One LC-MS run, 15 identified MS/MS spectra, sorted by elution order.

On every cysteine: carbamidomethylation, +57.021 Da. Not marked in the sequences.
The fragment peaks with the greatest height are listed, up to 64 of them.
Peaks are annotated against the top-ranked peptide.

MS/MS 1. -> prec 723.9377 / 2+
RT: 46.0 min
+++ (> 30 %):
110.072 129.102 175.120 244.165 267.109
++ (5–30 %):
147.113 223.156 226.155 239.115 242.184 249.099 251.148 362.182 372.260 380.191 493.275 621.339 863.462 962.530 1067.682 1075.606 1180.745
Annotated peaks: y1 +K 147.113, y2 +P 244.165, y3 +K 372.260, y9 1067.682, b2 +HE 267.109, b3 +I 380.191, b4 +L 493.275, b5 +Q 621.339, b7 +LE 863.462, b8 +V 962.530, b9 +L 1075.606, y1-H2O 129.102, y2-H2O 226.155, b2-H2O 249.099, b3-H2O 362.182, a2 239.115, int LK 242.184, imm(H) 110.072
Assignment: HEILQLEVLKPK
ID confidence: confident
Close rivals: none found

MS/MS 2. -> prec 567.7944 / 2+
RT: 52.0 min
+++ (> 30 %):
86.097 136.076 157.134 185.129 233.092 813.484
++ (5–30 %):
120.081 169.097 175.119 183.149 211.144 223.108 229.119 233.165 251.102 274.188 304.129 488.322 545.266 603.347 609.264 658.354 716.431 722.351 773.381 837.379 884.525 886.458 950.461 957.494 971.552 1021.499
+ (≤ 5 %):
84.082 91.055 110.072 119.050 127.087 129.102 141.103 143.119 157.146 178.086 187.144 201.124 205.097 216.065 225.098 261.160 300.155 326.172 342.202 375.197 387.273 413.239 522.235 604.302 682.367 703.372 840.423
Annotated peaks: y1 +R 175.119, y3 +AE 375.197, y4 +M(+15.99) 522.235, y5 +S 609.264, y6 +L 722.351, y7 +D 837.379, y8 +L 950.461, y9 +A 1021.499, b2 +LA 185.129, b4 +LD 413.239, y5-CH4SO 545.266, y6-CH4SO 658.354, y7-CH4SO 773.381, y8-CH4SO 886.458, y9-CH4SO 957.494, a2 157.134, int ALD 300.155, int LDL 342.202, imm(L/I) 86.097
Assignment: LALDLSM(+15.99)AER
ID confidence: confident
Close rivals: none found

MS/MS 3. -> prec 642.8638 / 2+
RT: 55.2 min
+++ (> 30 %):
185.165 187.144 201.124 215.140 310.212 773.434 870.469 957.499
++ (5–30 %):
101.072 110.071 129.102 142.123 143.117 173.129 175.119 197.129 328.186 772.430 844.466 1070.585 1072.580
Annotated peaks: y1 +R 175.119, y8 870.469, y9 +S 957.499, y10 +L 1070.585, b2 +LT 215.140, b2-H2O 197.129, b3-H2O 310.212, a2 187.144, int LS-CO 173.129, int LS 201.124
Assignment: LTLSPEGPTLTR
ID confidence: probable
Close rivals: none found

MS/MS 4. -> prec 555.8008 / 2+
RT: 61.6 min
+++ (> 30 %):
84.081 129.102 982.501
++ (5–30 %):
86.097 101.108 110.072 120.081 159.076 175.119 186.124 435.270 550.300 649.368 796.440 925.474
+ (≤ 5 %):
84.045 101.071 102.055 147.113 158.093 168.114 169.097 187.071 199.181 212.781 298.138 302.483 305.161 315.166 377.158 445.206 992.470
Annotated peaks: y1 +R 175.119, y3 +LF 435.270, y4 +D 550.300, y5 +V 649.368, y6 +F 796.440, y7 +E 925.474, y8 +G 982.501, b2 +KG 186.124, b3 +E 315.166, y1-NH3 158.093, y2-NH3 305.161, b2-H2O 168.114, b2-NH3 169.097, b3-NH3 298.138, b4-NH3 445.206, a1 101.108, int GE-CO 159.076, int GE 187.071, imm(E-H2O) 84.045, imm(K-NH3) 84.081, imm(L/I) 86.097, imm(E) 102.055, imm(F) 120.081
Assignment: KGEFVDLFR
ID confidence: confident
Close rivals: none found

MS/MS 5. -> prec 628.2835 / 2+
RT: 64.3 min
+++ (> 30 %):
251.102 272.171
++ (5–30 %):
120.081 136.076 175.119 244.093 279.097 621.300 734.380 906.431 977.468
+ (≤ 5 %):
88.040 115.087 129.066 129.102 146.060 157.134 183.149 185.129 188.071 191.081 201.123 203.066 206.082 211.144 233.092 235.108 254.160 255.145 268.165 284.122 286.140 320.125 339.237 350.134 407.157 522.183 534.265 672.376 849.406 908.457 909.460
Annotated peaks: y1 +R 175.119, y2 +P 272.171, y4 +FD 534.265, y5 +S 621.300, y6 +L 734.380, y7 +D 849.406, y8 +G 906.431, y9 +A 977.468, b2 +DY 279.097, b3 +A 350.134, b4 +G 407.157, b5 +D 522.183, y2-H2O 254.160, y2-NH3 255.145, a1 88.040, a2 251.102, int AG 129.066, int LS 201.123, int YA 235.108, int AGD 244.093, int GDL 286.140, imm(F) 120.081, imm(Y) 136.076
Assignment: DYAGDLSFDPR
ID confidence: confident
Close rivals: none found

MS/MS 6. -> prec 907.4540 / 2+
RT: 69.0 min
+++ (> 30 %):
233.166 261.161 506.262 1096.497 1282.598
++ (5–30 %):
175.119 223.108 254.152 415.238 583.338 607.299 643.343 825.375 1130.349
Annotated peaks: y6 506.262, y7 +T 607.299, y9 +SM 825.375, y12 +GDV 1096.497, y14 +SV 1282.598, b2 +FL 261.161, b4-H2O 415.238, a2 233.166
Assignment: FLATVSVGDVSMTGAGSSK
ID confidence: probable
Close rivals: none found

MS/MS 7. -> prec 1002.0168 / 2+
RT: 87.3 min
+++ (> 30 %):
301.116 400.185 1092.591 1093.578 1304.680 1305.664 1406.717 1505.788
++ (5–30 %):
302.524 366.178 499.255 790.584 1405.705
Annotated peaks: y10 1092.591, y12 +PD 1304.680, y13 +T 1405.705, b3 +GDQ 301.116, b4 +V 400.185, b5 +V 499.255
Assignment: GDQVVVTPDPSFVGTMVVR
ID confidence: probable
Close rivals: none found

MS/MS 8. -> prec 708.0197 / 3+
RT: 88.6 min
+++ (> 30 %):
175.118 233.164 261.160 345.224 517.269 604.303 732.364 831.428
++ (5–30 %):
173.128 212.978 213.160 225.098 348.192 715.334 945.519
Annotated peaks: y1 +R 175.118, y3 +VA 345.224, y5 +GD 517.269, y6 +S 604.303, y7 +Q 732.364, y8 +V 831.428, b2 +FL 261.160, b3 +S 348.192, y7-NH3 715.334, a2 233.164, int LV 213.160
Assignment: FLSPDM(+15.99)EAVTALVQSGDVAR
ID confidence: probable
Close rivals: none found

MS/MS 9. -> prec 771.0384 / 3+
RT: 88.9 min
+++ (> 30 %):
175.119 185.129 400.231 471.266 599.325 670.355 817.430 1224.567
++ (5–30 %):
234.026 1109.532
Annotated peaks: y1 +R 175.119, y3 +PQ 400.231, y4 +A 471.266, y5 +Q 599.325, y6 +A 670.355, y7 +F 817.430, y9 +EY 1109.532, y10 +D 1224.567, b2 +AL 185.129
Assignment: ALLSGMTDAQVDEYFAQAPQR
ID confidence: probable
Close rivals: none found

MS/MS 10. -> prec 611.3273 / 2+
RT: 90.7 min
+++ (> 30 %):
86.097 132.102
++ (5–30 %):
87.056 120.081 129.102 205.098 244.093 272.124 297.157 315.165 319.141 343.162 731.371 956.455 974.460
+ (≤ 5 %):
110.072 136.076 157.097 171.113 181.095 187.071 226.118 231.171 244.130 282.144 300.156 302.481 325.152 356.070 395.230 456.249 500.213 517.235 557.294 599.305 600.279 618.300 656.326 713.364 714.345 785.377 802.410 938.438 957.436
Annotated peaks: y1 +L 132.102, b2 +DA 187.071, b3 +L 300.156, b4 +R 456.249, b3-H2O 282.144, imm(L/I) 86.097, imm(Y) 136.076
Assignment: DALRIYADATL
ID confidence: probable
Close rivals: none found

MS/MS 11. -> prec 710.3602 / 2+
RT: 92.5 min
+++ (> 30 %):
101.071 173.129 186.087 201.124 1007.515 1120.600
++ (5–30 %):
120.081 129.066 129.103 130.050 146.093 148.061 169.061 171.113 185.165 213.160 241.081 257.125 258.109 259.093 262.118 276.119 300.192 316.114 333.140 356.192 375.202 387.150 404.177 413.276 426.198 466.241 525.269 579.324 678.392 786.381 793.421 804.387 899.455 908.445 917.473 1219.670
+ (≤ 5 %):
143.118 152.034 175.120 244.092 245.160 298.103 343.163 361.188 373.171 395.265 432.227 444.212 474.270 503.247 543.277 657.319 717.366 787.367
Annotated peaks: y1 +E 148.061, y2 +Q 276.119, y3 +G 333.140, y4 +A 404.177, y5 +V 503.247, b2 +TV 201.124, b4 +GD 373.171, b5 +A 444.212, b6 +V 543.277, b7 +N 657.319, b8 +F 804.387, b9 +I 917.473, y1-H2O 130.050, y2-H2O 258.109, y2-NH3 259.093, y3-NH3 316.114, y4-NH3 387.150, b5-H2O 426.198, b6-H2O 525.269, b8-H2O 786.381, b8-NH3 787.367, b9-H2O 899.455, a2 173.129, int AG 129.066, int AV-CO 143.118, int AV 171.113, int IV-CO 185.165, int GQ 186.087, int IV 213.160, int GDA 244.092, int AGQ 257.125, int NF 262.118, int VGDA 343.163, int VAGQ 356.192, int VNF 361.188, int NFI 375.202, int AVNF 432.227, int VNFI 474.270, imm(Q) 101.071, imm(F) 120.081
Assignment: TVGDAVNFIVAGQE
ID confidence: confident
Close rivals: none found
Another precursor seems to contribute: TVVLVDDVLFSGR (2+, m/z 710.40): y1 175.120, b3 300.192, b4 413.276, y4 466.241, y5 579.324, y6 678.392, y7 793.421, y8 908.445, y9 1007.515, y10 1120.600, y11 1219.670

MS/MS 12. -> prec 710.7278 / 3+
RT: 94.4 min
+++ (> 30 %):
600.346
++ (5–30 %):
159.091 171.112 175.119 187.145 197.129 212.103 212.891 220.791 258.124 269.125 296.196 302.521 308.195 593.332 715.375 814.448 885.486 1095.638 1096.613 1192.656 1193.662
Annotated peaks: y1 +R 175.119, y6 600.346, y7 +D 715.375, y8 +V 814.448, y9 +A 885.486, y12 +PPL 1192.656, b2-H2O 197.129, b3-H2O 296.196, a2 187.145, int VA 171.112, int PN 212.103, int AW 258.124, int GPN 269.125, int PPL 308.195, int PPLAVD 593.332, imm(W) 159.091, y12 13C 1193.662
Assignment: LTVAWVGPNPPLAVDPTGAVR
ID confidence: probable
Close rivals: none found

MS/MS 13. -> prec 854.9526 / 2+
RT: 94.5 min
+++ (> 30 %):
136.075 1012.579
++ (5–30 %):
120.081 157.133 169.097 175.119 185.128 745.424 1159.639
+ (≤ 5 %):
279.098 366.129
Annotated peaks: y1 +R 175.119, y7 745.424, y10 +PAV 1012.579, y11 +F 1159.639, b2 +LA 185.128, a2 157.133, int PA 169.097, int DY 279.098, int SDY 366.129, imm(F) 120.081, imm(Y) 136.075
Assignment: LASDYFPAVALSVAER
ID confidence: probable
Close rivals: none found

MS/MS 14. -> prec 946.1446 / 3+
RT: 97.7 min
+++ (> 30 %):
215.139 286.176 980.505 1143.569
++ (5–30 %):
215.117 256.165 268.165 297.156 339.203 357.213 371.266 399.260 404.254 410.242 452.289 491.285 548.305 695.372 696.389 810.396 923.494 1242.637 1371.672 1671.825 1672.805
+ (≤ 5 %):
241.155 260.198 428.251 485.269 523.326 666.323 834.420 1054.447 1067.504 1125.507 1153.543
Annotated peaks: y2 +LK 260.198, y4 +GS 404.254, y5 +S 491.285, y6 +G 548.305, y7 +F 695.372, y8 +D 810.396, y10 +GL 980.505, y11 +Y 1143.569, y12 +V 1242.637, y13 +E 1371.672, y16 +SNV 1671.825, b2 +TI 215.139, b3 +A 286.176, b4 +I 399.260, b3-H2O 268.165, b5-H2O 452.289, b6-H2O 523.326, a4 371.266, int AIA 256.165
Assignment: TIAIAAGFDPAHSNVEVYGLDFGSGSLK
ID confidence: confident
Close rivals: none found

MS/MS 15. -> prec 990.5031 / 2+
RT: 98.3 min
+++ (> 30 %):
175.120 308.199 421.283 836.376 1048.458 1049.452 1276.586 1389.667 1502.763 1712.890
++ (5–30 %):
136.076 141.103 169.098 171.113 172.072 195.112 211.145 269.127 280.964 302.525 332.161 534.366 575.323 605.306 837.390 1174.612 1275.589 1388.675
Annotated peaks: y1 +R 175.120, y5 605.306, y7 +AC 836.376, y9 +PD 1048.458, y11 +NL 1275.589, y12 +I 1388.675, b2 +GN 172.072, b3 +P 269.127, b6-NH3 575.323, int PPL 308.199, int PPLL 421.283, int PPLLI 534.366, y9 13C 1049.452
Assignment: GNPPLLINLPDACPFADR
ID confidence: probable
Close rivals: none found

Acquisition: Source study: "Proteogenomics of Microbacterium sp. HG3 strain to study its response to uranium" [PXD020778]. Derived from Microbacterium sp. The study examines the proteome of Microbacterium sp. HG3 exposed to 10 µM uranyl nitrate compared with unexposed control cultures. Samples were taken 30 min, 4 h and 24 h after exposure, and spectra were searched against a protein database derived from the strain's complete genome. Proteins were separated by SDS-PAGE, gel bands were excised and digested with trypsin, and peptides were analysed by nanoLC-MS/MS with a 180-min gradient on a Q Exactive HF. Experimental condition: strain: HG3. enzyme=trypsin. Analysis was carried out on Q Exactive HF.